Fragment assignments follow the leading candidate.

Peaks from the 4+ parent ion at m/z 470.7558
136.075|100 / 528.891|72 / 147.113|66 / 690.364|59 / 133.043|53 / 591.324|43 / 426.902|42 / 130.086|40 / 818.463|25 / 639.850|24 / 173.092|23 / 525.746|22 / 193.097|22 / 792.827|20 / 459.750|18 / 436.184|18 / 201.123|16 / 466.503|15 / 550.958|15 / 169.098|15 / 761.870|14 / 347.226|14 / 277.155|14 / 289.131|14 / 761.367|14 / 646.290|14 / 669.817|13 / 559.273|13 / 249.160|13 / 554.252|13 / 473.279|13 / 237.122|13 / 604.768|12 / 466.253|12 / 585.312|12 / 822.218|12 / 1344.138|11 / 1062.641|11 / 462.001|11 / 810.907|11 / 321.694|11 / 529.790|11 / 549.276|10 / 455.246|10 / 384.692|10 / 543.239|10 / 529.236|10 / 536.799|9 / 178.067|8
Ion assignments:
* 147.113 = y1
* 690.364 = y6
* 818.463 = y7
* 591.324 = y10²⁺
* 639.850 = y11²⁺
* 426.902 = y11³⁺
* 550.958 = y14³⁺
* 761.367 = b13²⁺
* 810.907 = b14²⁺
* 130.086 = y1-NH3
* 384.692 = b7-H2O²⁺
* 466.253 = precursor-H2O⁴⁺
* 466.503 = precursor-NH3⁴⁺
* 249.160 = internal-YI-CO
* 277.155 = internal-YI
* 136.075 = Y immonium
* 761.870 = b13²⁺ 13C
Match: TKKDEPSYIKDSEVLK
Confidence: 99%
Molecular formula: C83H138N20O29
Monoisotopic mass: 1878.9939 Da
Cleavages seen: 8 of 15
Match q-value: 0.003
Neutral mass: 1878.994 Da

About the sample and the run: The sample: organism: Tityus metuendus; material: crude soluble venom; extract: multi-enzymatic limited digestion (trypsin, Glu-C, chymotrypsin); method: nanoLC-MS/MS, Q Exactive Plus, positive mode, DDA Top12. MS2 fragmentation method: HCD.